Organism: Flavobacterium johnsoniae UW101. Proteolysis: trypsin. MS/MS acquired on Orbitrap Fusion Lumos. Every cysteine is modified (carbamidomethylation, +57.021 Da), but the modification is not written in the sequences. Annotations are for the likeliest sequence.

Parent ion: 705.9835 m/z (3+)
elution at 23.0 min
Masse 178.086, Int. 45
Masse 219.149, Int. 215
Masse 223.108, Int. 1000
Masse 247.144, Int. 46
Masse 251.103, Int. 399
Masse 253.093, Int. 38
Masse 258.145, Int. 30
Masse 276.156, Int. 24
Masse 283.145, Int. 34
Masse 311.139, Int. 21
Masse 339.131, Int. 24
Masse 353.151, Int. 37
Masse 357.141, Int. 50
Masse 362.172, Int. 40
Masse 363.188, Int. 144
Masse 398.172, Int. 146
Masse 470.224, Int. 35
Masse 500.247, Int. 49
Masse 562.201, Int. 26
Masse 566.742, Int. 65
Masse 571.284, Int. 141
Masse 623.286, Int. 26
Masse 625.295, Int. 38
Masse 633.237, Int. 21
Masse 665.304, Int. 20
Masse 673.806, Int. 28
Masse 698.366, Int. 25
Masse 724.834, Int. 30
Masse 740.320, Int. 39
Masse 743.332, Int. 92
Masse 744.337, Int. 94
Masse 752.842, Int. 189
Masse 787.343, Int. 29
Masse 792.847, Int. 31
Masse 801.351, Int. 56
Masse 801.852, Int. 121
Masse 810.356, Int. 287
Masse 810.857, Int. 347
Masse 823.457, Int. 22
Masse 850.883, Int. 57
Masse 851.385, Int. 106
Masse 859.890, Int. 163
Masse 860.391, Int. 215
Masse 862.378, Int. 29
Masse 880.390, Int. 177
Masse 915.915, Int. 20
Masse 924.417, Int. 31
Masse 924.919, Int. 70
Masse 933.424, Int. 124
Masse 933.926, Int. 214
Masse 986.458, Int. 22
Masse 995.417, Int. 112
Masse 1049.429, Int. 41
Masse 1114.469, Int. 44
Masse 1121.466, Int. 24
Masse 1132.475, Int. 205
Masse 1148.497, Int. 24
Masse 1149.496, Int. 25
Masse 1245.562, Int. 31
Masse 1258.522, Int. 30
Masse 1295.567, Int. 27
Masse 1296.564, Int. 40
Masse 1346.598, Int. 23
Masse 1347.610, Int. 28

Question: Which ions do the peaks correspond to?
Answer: y2 +EK 276.156 | y3 +S 363.188 | y4 +H 500.247 | y5 +A 571.284 | y7 +GD 743.332 | y8 +H 880.390 | y9 +D 995.417 | y10 +H 1132.475 | y10++ 566.742 | y11 +I 1245.562 | y11++ 623.286 | y12 +T 1346.598 | y12++ 673.806 | y14++ +GT 752.842 | y15++ +D 810.356 | y16++ +V 859.890 | y17++ +F 933.424 | b2 +SY 251.103 | b3 +F 398.172 | y2-H2O 258.145 | y8-H2O 862.378 | y10-H2O 1114.469 | y14-NH3++ 744.337 | y15-H2O++ 801.351 | y16-H2O++ 850.883 | y16-NH3++ 851.385 | y17-H2O++ 924.417 | y17-NH3++ 924.919 | a2 223.108 | int FV-CO 219.149 | int FV 247.144 | int HD 253.093 | int YF-CO 283.145 | int YF 311.139 | int FVD 362.172 | y15++ isotope 810.857 | y16++ isotope 860.391 | y17++ isotope 933.926 | y12 isotope 1347.610

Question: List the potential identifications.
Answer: SYFVDGTTIHDHGDAHSEK - confident

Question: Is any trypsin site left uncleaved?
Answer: Missed cleavages: none.

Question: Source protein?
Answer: Glutaminyl-tRNA synthetase (Fjoh_1741, A5FJ48), residues 56 to 74.

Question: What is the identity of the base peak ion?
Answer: You are looking at a2 at m/z 223.108, which corresponds to the first 2 residues (SY), charge 1+, minus CO.

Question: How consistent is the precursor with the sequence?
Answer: m/z (calc) = 705.9837; error = -0.3 ppm.